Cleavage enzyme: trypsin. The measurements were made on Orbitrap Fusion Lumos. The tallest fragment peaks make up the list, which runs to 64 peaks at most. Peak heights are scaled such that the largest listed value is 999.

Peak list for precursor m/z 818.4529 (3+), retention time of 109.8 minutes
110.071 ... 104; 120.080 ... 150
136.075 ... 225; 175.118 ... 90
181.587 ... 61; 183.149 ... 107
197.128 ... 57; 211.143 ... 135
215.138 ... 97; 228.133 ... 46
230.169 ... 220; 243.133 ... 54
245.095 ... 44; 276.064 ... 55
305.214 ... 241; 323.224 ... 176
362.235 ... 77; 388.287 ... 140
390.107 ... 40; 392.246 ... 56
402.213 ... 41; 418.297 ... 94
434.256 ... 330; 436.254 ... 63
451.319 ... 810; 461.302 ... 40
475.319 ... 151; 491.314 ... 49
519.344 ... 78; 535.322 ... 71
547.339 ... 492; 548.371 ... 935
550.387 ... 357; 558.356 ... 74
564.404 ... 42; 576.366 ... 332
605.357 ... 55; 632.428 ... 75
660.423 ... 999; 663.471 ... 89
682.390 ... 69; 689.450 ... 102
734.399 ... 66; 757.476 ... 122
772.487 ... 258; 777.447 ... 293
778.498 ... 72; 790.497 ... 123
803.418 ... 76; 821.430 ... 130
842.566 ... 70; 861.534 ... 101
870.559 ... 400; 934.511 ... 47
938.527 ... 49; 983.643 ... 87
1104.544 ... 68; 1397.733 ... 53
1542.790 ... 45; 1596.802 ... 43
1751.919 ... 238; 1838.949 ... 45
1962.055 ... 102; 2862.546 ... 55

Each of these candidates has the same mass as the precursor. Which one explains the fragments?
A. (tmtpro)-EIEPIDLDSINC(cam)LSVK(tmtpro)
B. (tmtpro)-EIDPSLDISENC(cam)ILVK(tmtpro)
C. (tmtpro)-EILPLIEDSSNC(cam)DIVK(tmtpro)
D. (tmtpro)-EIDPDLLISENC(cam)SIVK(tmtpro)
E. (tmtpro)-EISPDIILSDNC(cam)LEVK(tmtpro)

(tmtpro)-EILPLIEDSSNC(cam)DIVK(tmtpro), choice C. Match counts for b and y ions: 4 for A, 5 for B, 11 for C, 5 for D and 4 for E.

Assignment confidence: firm
Annotated peaks: 451.32 (y1), 550.39 (y2), 663.47 (y3), 778.50 (y4), 938.53 (y5), 434.26 (b1), 547.34 (b2), 660.42 (b3), 757.48 (b4), 870.56 (b5), 983.64 (b6), 519.34 (a2), 632.43 (a3), 842.57 (a5), 390.11 (internal-NC(cam)D), 305.21 (intact tag)